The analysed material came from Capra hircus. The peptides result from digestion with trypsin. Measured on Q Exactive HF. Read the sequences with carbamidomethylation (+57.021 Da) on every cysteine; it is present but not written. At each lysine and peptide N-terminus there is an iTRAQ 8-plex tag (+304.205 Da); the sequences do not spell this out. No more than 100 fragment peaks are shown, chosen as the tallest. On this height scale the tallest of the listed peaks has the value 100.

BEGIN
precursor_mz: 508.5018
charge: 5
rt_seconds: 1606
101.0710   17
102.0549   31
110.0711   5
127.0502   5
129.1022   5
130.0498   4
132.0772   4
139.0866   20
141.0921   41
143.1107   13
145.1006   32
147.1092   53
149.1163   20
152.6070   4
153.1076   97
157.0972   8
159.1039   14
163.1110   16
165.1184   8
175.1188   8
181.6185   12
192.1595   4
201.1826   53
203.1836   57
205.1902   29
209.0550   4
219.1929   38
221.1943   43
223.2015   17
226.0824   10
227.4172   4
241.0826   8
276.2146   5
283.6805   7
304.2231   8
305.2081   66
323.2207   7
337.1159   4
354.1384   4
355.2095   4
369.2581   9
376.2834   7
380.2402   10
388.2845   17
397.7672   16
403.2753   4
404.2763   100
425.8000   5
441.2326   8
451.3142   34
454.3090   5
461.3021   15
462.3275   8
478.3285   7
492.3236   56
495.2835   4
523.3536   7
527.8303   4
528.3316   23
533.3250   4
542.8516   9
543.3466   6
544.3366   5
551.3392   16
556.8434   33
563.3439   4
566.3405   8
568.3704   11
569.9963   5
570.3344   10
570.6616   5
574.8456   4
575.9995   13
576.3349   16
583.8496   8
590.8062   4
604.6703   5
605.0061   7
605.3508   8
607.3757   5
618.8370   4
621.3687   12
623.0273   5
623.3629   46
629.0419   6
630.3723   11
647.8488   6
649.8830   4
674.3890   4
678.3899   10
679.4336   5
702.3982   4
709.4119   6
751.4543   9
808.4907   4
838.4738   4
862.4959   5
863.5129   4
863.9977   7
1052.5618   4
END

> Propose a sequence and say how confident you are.
VFKEENQKGDK (secure)

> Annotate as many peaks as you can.
m/z 404.2763: b1
m/z 305.2081: cleaved tag
m/z 492.3236: b3++
m/z 623.3629: y3
m/z 451.3142: y1
m/z 556.8434: b4++
m/z 102.0549: imm. E
m/z 528.3316: y4++
m/z 101.0710: imm. Q
m/z 551.3392: b2
m/z 621.3687: b5++
m/z 678.3899: b6++
m/z 583.8496: y5-NH3++
m/z 605.3508: y3-H2O
m/z 566.3405: y2
m/z 376.2834: a1
m/z 523.3536: a2
m/z 709.4119: int. FKE
m/z 533.3250: b2-H2O

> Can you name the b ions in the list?
b1, b2, b3, b4, b5 and b6.

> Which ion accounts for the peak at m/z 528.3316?
m/z 528.3316, ion y4++, the last 4 residues (KGDK), charge 2+.